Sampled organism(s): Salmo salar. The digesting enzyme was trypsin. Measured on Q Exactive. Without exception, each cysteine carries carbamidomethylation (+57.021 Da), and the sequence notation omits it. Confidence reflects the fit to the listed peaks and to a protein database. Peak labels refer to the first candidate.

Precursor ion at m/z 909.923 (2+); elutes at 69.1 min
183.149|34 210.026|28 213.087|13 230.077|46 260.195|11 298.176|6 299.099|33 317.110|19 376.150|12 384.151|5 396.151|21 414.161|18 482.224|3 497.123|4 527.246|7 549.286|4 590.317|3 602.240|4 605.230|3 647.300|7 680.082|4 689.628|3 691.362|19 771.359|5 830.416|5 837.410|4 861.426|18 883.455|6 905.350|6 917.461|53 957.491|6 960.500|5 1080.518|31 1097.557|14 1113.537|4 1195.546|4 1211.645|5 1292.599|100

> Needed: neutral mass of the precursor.
1817.831 Da, which is the difference m/z − 1.00728 multiplied by 2.

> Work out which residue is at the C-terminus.
Lysine, written K.

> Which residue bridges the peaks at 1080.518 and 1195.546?
The observed gap, 115.028, agrees with the residue mass of aspartate (D), 115.027.

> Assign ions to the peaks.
{"y2": 260.195, "y6": 691.362, "y8": 917.461, "y9": 1080.518, "y10": 1195.546, "y11": 1292.599, "b2": 230.077, "b3": 317.110, "b4": 414.161, "b5": 527.246, "b3-H2O": 299.099, "b4-H2O": 396.151, "internal PD": 213.087, "internal SPI": 298.176, "internal PDY": 376.150}

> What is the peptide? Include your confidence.
NDSPIPDYPESSEQLK
Certainty: high, 99%